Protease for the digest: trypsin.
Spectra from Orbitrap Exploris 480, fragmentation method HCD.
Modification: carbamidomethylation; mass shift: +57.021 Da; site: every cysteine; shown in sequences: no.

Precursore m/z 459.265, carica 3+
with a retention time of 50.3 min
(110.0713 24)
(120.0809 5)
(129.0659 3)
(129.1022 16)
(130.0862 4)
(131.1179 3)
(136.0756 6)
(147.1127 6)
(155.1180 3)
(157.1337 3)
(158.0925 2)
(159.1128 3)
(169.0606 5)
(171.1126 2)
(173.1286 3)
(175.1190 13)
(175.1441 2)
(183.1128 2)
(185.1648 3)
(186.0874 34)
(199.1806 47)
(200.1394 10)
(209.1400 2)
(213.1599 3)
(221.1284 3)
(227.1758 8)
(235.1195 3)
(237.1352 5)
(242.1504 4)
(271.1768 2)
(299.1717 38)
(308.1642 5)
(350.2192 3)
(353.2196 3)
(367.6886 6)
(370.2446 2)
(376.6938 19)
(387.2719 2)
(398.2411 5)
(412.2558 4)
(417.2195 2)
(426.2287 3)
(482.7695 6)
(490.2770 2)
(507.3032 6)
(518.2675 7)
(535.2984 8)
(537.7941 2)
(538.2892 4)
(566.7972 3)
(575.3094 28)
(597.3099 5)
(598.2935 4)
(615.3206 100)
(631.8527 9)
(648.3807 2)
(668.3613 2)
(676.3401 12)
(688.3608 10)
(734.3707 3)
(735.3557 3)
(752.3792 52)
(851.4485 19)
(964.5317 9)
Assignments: 110.0713 -> immonium H, 158.0925 -> y1-NH3, 171.1126 -> internal-LG, 175.1190 -> y1, 185.1648 -> internal-LV-CO, 186.0874 -> internal-GQ, 199.1806 -> a2, 209.1400 -> internal-VH-CO, 213.1599 -> internal-LV, 227.1758 -> b2, 235.1195 -> internal-HP, 237.1352 -> internal-VH, 242.1504 -> internal-QL, 299.1717 -> internal-LGQ, 308.1642 -> y5++, 350.2192 -> internal-LVH, 367.6886 -> y6-H2O++, 376.6938 -> y6++, 398.2411 -> internal-GQLV, 412.2558 -> b4, 417.2195 -> y3, 426.2287 -> y7++, 482.7695 -> y8++, 518.2675 -> y4, 537.7941 -> y9-H2O++, 538.2892 -> y9-NH3++, 566.7972 -> y10-NH3++, 575.3094 -> y10++, 597.3099 -> y5-H2O, 598.2935 -> y5-NH3, 615.3206 -> y5, 631.8527 -> y11++, 734.3707 -> y6-H2O, 735.3557 -> y6-NH3, 752.3792 -> y6, 851.4485 -> y7, 964.5317 -> y8
Assignment: LLGQLVHPTQNR
Chance of being right: 0.99
Elemental formula: C60H102N20O17
Calculated mass: 1374.7732 Da
Observed mass: 1374.773 Da